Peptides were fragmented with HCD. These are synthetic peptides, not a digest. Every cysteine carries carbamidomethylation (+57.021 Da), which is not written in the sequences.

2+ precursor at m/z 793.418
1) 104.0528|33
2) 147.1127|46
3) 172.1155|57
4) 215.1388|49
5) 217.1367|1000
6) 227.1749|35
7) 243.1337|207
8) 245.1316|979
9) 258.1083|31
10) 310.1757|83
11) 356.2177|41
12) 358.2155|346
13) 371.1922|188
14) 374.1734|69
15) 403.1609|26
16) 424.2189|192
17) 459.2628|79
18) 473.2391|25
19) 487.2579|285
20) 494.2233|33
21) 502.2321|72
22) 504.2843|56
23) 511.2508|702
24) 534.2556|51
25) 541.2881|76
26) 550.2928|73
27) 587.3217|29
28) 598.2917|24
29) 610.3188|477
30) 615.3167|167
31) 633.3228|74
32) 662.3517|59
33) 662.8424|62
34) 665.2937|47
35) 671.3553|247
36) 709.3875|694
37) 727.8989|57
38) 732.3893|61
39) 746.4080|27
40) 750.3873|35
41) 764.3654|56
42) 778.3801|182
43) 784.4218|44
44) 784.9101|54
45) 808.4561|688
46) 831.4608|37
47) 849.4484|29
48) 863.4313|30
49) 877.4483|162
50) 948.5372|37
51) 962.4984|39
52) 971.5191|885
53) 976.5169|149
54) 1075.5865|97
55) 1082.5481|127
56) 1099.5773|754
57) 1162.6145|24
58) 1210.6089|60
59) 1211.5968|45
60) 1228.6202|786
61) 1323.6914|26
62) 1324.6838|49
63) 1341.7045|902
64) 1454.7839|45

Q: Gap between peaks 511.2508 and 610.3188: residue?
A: A residue mass of 99.0684, that of valine (V), matches the observed gap of 99.0680.

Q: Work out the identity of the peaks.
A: y1 147.1127, y2 310.1757, y3 424.2189, y4 511.2508, y5 610.3188, y6 709.3875, y7 808.4561, y8 971.5191, y9 1099.5773, y9^2 550.2928, y10 1228.6202, y11 1341.7045, y11^2 671.3553, y12 1454.7839, y12^2 727.8989, b2 245.1316, b3 358.2155, b4 487.2579, b5 615.3167, b6 778.3801, b7 877.4483, b8 976.5169, b9 1075.5865, b10 1162.6145, y4-17 494.2233, y9-17 1082.5481, y9-18^2 541.2881, y10-18 1210.6089, y10-17 1211.5968, y11-18 1323.6914, y11-17 1324.6838, y11-18^2 662.3517, y11-17^2 662.8424, b5-17 598.2917, a2 217.1367, a4 459.2628, a5 587.3217, a6 750.3873, a7 849.4484, precursor-17^2 784.9101, LE-28 internal 215.1388, IL internal 227.1749, LE internal 243.1337, EQ internal 258.1083, ILE internal 356.2177, LEQ internal 371.1922, LEQY internal 534.2556, imm. M 104.0528

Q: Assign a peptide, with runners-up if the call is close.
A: MILEQYVVVSNYK
Match probability: 0.99

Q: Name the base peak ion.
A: m/z 217.1367 is labelled a2, which refers to the first 2 residues (MI), charge 1+, minus CO.

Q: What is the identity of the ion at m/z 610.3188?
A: At m/z 610.3188 the ion is y5, which denotes the last 5 residues (VSNYK), charge 1+.

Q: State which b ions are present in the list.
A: b2, b3, b4, b5, b6, b7, b8, b9 and b10.

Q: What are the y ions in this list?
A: y1, y2, y3, y4, y5, y6, y7, y8, y9, y10, y11 and y12.